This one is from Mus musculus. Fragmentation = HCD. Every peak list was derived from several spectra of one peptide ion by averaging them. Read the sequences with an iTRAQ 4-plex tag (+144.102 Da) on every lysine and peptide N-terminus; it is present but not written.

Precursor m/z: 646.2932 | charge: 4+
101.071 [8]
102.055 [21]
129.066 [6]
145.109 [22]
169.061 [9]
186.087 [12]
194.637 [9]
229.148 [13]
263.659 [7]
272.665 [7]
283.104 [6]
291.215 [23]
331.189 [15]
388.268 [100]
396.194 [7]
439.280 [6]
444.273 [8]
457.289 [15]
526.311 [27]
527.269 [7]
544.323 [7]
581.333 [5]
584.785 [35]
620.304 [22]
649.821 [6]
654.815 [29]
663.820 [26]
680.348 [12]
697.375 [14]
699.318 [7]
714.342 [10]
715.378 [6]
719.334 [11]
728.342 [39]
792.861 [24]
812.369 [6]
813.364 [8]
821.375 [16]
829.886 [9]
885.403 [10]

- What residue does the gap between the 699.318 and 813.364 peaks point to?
  Taking the difference yields 114.046, in agreement with asparagine (N), residue mass 114.043.

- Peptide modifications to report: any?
  Yes, phosphorylation on S19.

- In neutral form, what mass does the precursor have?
  Neutral mass = 4 × (m/z − 1.00728) = 2581.144 Da.

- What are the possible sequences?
    WLHSGRGDDASEEGQNGSS[Phospho]PK - 0.98

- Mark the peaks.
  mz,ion
291.215,y1+
388.268,y2+
194.637,y2++
699.318,y5+
813.364,y6+
331.189,b1+
444.273,b2+
581.333,b3+
527.269,b8++
584.785,b9++
620.304,b10++
663.820,b11++
728.342,b12++
792.861,b13++
821.375,b14++
885.403,b15++
457.289,y3-H3PO4+
229.148,y3-H3PO4++
544.323,y4-H3PO4+
272.665,y4-H3PO4++
654.815,b11-H2O++
719.334,b12-H2O++
812.369,b14-H2O++
186.087,int(GQ)
101.071,Imm-Q
102.055,Imm-E
145.109,whole tag

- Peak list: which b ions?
  b1, b2, b3, b8, b9, b10, b11, b12, b13, b14 and b15.

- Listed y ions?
  y1, y2, y5 and y6.

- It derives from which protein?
  Alpha-adducin (Add1, Q9QYC0), residues 447 to 467.